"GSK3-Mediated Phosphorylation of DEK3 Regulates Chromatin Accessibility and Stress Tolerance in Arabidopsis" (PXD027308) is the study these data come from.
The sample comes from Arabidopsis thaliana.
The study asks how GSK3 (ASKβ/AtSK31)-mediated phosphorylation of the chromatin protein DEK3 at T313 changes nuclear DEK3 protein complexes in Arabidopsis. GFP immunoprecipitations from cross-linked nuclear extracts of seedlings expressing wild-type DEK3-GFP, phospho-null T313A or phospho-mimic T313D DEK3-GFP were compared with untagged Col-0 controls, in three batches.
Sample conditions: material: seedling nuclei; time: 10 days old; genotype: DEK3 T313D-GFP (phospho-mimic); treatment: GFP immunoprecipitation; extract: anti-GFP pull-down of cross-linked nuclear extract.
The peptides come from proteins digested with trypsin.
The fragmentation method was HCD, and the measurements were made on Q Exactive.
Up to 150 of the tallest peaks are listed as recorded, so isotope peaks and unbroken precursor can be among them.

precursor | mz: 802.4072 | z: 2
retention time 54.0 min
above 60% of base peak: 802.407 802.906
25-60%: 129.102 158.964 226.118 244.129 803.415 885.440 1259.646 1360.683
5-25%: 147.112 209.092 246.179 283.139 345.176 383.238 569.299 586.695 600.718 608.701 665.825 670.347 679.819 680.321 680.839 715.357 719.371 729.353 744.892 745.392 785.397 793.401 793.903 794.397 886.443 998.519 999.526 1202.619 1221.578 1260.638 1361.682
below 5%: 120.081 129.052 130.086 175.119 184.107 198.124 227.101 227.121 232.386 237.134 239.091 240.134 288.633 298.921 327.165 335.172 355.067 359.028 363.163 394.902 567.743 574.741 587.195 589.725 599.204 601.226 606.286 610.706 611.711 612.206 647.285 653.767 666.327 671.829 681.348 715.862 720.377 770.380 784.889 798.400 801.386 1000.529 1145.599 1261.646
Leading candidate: DKTGGFLSQTGEHVK
How sure: very high, 99%
Modified residues: none
Calculated monoisotopic mass: 1602.8002 Da
Bonds covered: 13 of 14
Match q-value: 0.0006
Stretches of unproven order: G11-E12
Peak annotations: 802.407: precursor++ | 802.906: precursor++ isotope | 129.102: y1-H2O | 803.415: precursor++ 2nd isotope | 885.440: y8 | 226.118: b2-H2O | 1360.683: y13 | 244.129: b2 | 1259.646: y12 | 679.819: b13++ | 793.903: precursor-NH3++ | 793.401: precursor-H2O++ | 998.519: y9 | 1260.638: y12 isotope | 383.238: y3 | 680.321: b13++ isotope | 670.347: y6 | 680.839: y13++ | 1202.619: y11 | 345.176: b3 | 794.397: precursor-NH3++ isotope | 1361.682: y13 isotope | 744.892: y14++ | 729.353: b14++ | 886.443: y8 isotope | 745.392: y14++ isotope | 999.526: y9 isotope | 147.112: y1 | 719.371: b7 | 1221.578: b12 | 569.299: y5 | 246.179: y2 | 1145.599: y10 | 327.165: b3-H2O | 1000.529: y9 2nd isotope | 798.400: y7 | 1261.646: y12 2nd isotope | 130.086: y1-NH3 | 237.134: internal HV | 720.377: b7 isotope | 671.829: y13-H2O++ | 606.286: b6 | 227.101: b2-NH3 | 363.163: internal TGGF | 227.121: b2-H2O isotope | 120.081: imm(F)